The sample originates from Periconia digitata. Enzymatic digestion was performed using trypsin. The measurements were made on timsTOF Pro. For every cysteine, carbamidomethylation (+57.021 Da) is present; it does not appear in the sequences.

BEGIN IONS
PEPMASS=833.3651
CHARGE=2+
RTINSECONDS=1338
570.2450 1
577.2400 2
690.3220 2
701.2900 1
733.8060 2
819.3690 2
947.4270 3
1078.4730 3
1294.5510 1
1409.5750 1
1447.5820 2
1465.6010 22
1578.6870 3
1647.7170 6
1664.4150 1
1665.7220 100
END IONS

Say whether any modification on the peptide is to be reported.
None.

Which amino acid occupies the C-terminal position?
K, that is, lysine.

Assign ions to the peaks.
mz,ion
577.2400,y5
690.3220,y6 +L
819.3690,y7 +E
947.4270,y8 +Q
1078.4730,y9 +M
1294.5510,y11 +SE
1465.6010,y14 +GGG
1578.6870,y15 +I
1447.5820,y14-18
570.2450,b7-18
701.2900,b8-18
1665.7220,prec

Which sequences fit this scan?
SIGGGSEMQELDEADK, probability 99%

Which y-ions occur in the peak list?
y5, y6, y7, y8, y9, y11, y14 and y15.

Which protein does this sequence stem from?
Glutaredoxin domain-containing protein (PDIGIT_LOCUS1729, A0A9W4U6R7), residues 222 to 237.

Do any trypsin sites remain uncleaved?
The peptide contains none.

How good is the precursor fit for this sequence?
Calculation gives m/z 833.3672, hence an error of -2.6 ppm.